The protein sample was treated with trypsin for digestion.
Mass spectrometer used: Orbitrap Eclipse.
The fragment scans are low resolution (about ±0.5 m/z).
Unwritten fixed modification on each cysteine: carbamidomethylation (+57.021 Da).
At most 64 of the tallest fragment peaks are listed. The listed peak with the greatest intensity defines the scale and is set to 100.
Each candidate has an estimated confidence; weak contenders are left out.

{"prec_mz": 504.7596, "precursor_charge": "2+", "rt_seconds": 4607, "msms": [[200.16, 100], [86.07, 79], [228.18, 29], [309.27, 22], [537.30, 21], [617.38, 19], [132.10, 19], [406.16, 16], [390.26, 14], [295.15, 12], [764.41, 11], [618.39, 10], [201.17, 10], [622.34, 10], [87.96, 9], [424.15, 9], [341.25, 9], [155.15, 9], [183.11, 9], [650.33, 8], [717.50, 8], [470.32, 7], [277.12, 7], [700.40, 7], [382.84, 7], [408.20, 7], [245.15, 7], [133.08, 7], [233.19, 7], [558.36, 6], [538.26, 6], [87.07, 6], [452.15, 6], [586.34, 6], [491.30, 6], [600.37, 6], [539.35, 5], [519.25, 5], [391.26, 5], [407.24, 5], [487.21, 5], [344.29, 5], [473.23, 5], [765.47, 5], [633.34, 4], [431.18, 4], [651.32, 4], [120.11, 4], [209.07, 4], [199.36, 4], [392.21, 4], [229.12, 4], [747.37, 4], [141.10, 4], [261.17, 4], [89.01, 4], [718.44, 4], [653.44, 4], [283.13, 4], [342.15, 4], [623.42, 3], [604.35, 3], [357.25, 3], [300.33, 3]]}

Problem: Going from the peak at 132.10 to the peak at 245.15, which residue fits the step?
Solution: gap=113.05; residue=leucine or isoleucine (L/I); residue mass=113.08

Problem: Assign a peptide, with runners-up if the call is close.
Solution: NIIEM(ox)M(ox)LI
Assignment confidence: confident
Alternative assignments: none

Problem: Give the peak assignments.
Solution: immonium L/I = 86.07, y1 = 132.10, a2 = 200.16, b2 = 228.18, y2 = 245.15, b3 = 341.25, b4 = 470.32, b5-NH3 = 600.37, b5 = 617.38, b5 M+1 = 618.39, y5-H2O = 650.33, y5-H2O M+1 = 651.32, b6-NH3 = 747.37, b6 = 764.41, b6 M+1 = 765.47

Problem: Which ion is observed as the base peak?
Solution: Identity of m/z 200.16: a2 - the first 2 residues (NI), charge 1+, minus CO.

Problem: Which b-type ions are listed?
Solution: b2, b3, b4, b5 and b6.

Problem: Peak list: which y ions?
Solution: y1 and y2.

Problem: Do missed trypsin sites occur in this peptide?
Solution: Missed cleavages: none.